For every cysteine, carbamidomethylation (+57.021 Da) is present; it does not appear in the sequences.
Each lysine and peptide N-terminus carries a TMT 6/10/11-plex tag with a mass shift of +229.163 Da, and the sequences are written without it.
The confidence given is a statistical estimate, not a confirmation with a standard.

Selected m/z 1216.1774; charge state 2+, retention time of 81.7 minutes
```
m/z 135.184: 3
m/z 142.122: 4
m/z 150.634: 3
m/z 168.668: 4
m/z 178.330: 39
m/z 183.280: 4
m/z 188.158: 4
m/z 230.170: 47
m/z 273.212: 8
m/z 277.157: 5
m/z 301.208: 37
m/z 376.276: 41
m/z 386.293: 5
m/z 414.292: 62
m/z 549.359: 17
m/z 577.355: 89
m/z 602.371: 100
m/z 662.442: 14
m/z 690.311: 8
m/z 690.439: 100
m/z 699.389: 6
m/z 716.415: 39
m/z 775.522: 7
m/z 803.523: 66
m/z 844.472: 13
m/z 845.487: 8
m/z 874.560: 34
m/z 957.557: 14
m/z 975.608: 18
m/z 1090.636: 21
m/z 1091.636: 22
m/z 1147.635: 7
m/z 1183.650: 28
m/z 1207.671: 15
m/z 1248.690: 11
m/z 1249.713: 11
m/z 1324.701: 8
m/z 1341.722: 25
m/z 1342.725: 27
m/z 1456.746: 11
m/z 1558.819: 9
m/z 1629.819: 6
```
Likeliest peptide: ALYLIATN(+0.98)GTPELQNPEK
ID confidence: almost certain, 99%
Modified residues: deamidation on N8 | Formula: C104[13C]8H181N23[15N]2O34 | Explained intensity: 87% | Bond coverage: 14 of 17 | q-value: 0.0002
Peak labels: [(230.170, "whole tag"), (273.212, "a1+"), (277.157, "internal-LY"), (301.208, "b1+"), (376.276, "y1+"), (386.293, "a2+"), (414.292, "b2+"), (549.359, "a3+"), (577.355, "b3+"), (602.371, "y3+"), (662.442, "a4+"), (690.439, "b4+"), (699.389, "y4-NH3+"), (716.415, "y4+"), (803.523, "b5+"), (844.472, "y5+"), (874.560, "b6+"), (957.557, "y6+"), (975.608, "b7+"), (1090.636, "b8+"), (1091.636, "b8+ iso1"), (1183.650, "y8+"), (1207.671, "p-NH3++"), (1324.701, "y10-NH3+"), (1341.722, "y10+"), (1342.725, "y10+ iso1"), (1456.746, "y11+")]

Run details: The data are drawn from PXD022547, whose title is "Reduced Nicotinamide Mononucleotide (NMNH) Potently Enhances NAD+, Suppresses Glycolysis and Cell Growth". The sample comes from Homo sapiens. Sample details: material: cultured cells. The protease here was trypsin. Instrument: Orbitrap Fusion Lumos, HCD.